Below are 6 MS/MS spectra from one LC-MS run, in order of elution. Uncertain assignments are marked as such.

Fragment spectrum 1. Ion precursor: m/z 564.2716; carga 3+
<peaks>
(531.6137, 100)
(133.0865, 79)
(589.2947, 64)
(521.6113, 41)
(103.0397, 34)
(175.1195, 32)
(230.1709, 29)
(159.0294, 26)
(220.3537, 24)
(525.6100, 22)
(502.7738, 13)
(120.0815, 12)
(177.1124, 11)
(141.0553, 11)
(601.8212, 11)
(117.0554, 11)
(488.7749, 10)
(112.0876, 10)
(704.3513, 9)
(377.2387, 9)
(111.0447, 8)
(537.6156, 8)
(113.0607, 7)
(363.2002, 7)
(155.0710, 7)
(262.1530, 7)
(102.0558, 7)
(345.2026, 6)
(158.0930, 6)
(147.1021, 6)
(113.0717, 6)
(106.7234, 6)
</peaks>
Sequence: [TMT6plex]-FS[Phospho]SRESVPETSR (45%) / [TMT6plex]-FSS[Phospho]RESVPETSR (40%) / [TMT6plex]-FSSRES[Phospho]VPETSR (15%)
These differ only in where the modification sits.
Assigned peaks, assuming the first:
- immonium E, 102.06
- immonium R-NH3, 112.09
- immonium F, 120.08
- y1-NH3, 158.09
- y1, 175.12
- cleaved tag, 230.17
- y2, 262.15
- b4-H3PO4 2+, 345.20
- y3, 363.20
- b1, 377.24
- b7-H3PO4 2+, 502.77
- precursor-H3PO4 3+, 531.61
- y5, 589.29

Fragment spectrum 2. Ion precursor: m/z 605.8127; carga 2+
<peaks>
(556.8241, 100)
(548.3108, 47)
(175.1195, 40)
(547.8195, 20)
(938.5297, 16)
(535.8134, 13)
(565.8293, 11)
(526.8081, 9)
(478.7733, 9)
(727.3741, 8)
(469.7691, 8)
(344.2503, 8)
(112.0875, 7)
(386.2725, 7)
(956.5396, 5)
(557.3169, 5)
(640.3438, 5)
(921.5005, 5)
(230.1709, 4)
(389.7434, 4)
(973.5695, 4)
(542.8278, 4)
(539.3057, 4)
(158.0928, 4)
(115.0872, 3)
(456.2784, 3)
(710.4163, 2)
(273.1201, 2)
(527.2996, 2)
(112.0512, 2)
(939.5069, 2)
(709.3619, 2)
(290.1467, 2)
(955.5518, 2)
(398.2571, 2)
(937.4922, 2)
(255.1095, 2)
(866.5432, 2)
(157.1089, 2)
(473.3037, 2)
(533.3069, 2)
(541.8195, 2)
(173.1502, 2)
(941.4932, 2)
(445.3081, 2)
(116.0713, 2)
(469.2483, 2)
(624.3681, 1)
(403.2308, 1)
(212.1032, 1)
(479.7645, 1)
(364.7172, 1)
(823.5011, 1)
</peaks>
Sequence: [TMT6plex]-RSPAS[Phospho]IDR (99%)
Explained intensity: 54%
Cleavages seen: 5 of 7
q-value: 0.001
Organism: Mus musculus
Order not shown by the fragments: P3-S5
Assigned peaks:
- immonium R-NH3, 112.09
- y1-H2O, 157.11
- y1-NH3, 158.09
- y1, 175.12
- cleaved tag, 230.17
- y2-NH3, 273.12
- y2, 290.15
- b1, 386.27
- y3, 403.23
- a2, 445.31
- b2-NH3, 456.28
- b7-H3PO4 2+, 469.77
- b2, 473.30
- precursor-H3PO4 2+, 556.82
- b4-NH3, 624.37
- y6-H3PO4, 640.34
- b5-H3PO4, 710.42
- y7-H3PO4, 727.37
- b6-H3PO4, 823.50
- b7-H3PO4, 938.53

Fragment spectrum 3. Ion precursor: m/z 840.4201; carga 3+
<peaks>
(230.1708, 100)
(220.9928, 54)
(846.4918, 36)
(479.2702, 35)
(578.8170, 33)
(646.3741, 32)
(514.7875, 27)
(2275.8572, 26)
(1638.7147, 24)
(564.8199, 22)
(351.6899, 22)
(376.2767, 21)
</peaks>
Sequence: [TMT6plex]-NRSDIAAAQQSGM[Oxidation]SLSNS[Phospho]K[TMT6plex] (50%) / [TMT6plex]-NRSDIAAAQQSGM[Oxidation]SLS[Phospho]NSK[TMT6plex] (30%) / something unlisted (20%)
These differ only in where the modification sits.
Organism: Mus musculus
Assigned peaks, assuming the first:
- cleaved tag, 230.17
- b4 2+, 351.69
- y1, 376.28
- b7 2+, 479.27
- b8 2+, 514.79
- b9 2+, 578.82
- y4-H3PO4, 646.37
- y6-H3PO4, 846.49

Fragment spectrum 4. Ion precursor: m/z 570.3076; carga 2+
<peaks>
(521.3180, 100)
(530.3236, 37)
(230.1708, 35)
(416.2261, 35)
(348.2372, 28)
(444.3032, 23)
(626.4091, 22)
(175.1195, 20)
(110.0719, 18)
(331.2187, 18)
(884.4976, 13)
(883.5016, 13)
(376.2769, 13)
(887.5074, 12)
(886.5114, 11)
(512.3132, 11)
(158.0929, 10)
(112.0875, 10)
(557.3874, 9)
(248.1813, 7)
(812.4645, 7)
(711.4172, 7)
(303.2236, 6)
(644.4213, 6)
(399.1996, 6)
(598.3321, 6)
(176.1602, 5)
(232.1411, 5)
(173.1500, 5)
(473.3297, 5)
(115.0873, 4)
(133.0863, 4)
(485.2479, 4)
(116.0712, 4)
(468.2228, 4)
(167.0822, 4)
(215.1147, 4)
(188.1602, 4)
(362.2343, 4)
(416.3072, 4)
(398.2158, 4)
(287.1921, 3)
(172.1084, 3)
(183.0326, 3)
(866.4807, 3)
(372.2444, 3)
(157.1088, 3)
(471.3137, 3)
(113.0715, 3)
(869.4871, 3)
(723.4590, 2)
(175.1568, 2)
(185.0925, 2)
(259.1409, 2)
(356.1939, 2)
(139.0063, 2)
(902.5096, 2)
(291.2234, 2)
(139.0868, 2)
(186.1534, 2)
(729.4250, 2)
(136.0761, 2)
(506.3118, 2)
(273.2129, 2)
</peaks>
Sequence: [TMT6plex]-TLLS[Phospho]PSGR (99%)
Explained intensity: 56%
Cleavages seen: 6 of 7
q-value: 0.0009
Organism: Mus musculus
Order not shown by the fragments: P5-S6
Assigned peaks:
- immonium R-NH3, 112.09
- y1-H2O, 157.11
- y1-NH3, 158.09
- internal-PS-H2O, 167.08
- y1, 175.12
- internal-PS, 185.09
- y2-NH3, 215.11
- cleaved tag, 230.17
- y2, 232.14
- a1, 303.22
- b1, 331.22
- y4-H2O, 398.22
- y4-NH3, 399.20
- y4, 416.23
- a2, 416.31
- b2, 444.30
- y5-H3PO4, 485.25
- precursor-H3PO4 2+, 521.32
- b3, 557.39
- y6-H3PO4, 598.33
- b4-H3PO4, 626.41
- y7-H3PO4, 711.42
- b5-H3PO4, 723.46

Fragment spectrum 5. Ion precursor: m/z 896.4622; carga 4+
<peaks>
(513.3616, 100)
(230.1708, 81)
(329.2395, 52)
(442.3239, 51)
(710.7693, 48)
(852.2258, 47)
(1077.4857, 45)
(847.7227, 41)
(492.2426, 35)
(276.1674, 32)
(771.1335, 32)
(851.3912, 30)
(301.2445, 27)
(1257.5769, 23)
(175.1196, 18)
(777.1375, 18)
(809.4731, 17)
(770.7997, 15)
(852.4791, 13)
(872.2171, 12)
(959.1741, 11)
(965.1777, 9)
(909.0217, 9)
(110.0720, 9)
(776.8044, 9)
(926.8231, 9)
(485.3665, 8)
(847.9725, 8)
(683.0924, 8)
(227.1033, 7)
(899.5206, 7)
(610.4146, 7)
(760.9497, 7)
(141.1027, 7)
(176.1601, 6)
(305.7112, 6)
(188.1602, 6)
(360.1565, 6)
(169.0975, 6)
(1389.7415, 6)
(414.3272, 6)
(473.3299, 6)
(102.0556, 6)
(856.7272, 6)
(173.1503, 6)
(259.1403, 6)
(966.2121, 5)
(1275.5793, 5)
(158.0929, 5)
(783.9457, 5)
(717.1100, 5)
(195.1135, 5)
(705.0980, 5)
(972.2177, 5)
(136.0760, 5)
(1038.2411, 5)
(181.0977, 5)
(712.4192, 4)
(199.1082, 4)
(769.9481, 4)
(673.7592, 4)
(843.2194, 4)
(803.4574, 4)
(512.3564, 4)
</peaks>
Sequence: [TMT6plex]-VLAPPPEEAQK[TMT6plex]AK[TMT6plex]T[Phospho]PT[Phospho]PEPFDSETR (90%)
Explained intensity: 57%
Cleavages seen: 10 of 24
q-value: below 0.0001
Organism: Mus musculus
Order not shown by the fragments: P5-K13, T14-T16, P17-E18, P19-D21, S22-E23
Assigned peaks:
- immonium E, 102.06
- internal-AP-CO, 141.10
- y1-NH3, 158.09
- internal-AP, 169.10
- y1, 175.12
- internal-PP, 195.11
- internal-PE-CO, 199.11
- internal-PE, 227.10
- cleaved tag, 230.17
- y2-NH3, 259.14
- y2, 276.17
- a1, 301.24
- b1, 329.24
- internal-PFD, 360.16
- a2, 414.33
- b2, 442.32
- a3, 485.37
- y4, 492.24
- b3, 513.36
- b4, 610.41
- b13 3+, 683.09
- y7, 851.39
- y9, 1077.49
- y11-H3PO4, 1257.58

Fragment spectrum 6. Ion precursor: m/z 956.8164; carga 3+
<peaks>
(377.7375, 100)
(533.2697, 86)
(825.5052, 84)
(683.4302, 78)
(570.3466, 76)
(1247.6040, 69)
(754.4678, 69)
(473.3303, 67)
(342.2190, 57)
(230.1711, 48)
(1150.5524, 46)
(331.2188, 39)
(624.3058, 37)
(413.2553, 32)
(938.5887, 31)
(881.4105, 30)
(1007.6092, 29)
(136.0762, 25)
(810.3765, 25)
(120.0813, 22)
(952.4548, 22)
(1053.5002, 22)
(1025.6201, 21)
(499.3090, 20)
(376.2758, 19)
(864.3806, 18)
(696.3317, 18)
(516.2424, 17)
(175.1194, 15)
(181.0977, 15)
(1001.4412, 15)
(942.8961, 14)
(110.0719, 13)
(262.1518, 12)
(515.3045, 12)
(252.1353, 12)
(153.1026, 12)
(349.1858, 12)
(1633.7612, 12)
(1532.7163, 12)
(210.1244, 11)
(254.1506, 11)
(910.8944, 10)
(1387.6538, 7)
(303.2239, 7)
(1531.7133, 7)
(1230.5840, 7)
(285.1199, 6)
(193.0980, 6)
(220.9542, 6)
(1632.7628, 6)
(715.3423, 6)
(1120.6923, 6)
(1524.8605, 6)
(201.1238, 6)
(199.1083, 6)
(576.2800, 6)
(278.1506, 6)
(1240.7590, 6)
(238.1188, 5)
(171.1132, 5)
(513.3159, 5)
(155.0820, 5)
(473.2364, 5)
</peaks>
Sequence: [TMT6plex]-TPAALAALSLTGSGT[Phospho]PPTAANYPSSSR (55%) / [TMT6plex]-TPAALAALSLTGS[Phospho]GTPPTAANYPSSSR (30%) / [TMT6plex]-TPAALAALSLT[Phospho]GSGTPPTAANYPSSSR (10%)
These differ only in where the modification sits.
Organism: Mus musculus
Assigned peaks, assuming the first:
- immonium Y, 136.08
- internal-PT-CO, 171.11
- y1, 175.12
- internal-PT-H2O, 181.10
- internal-PT, 199.11
- internal-LS, 201.12
- cleaved tag, 230.17
- y2, 262.15
- a1, 303.22
- b1, 331.22
- y3, 349.19
- b3, 499.31
- y5-NH3, 516.24
- y5, 533.27
- b4, 570.35
- y12 2+, 624.31
- b5, 683.43
- y6, 696.33
- b6, 754.47
- y7, 810.38
- b7, 825.51
- y8-NH3, 864.38
- y8, 881.41
- b8, 938.59
- y9, 952.45
- b9-H2O, 1007.61
- b9, 1025.62
- y10, 1053.50
- b10-H2O, 1120.69
- y11, 1150.55
- y12-NH3, 1230.58
- y12, 1247.60
- y14-H3PO4, 1387.65
- y16-H3PO4, 1531.71
- y16-H3PO4 isotope, 1532.72
- y17-H3PO4, 1632.76

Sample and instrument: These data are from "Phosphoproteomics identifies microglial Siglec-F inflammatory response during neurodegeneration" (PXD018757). Biological source: Mus musculus. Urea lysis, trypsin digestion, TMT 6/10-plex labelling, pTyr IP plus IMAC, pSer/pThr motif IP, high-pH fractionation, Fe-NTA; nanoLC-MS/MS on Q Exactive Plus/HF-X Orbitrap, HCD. Protein digestion was performed with trypsin. Fragment ions were generated by HCD.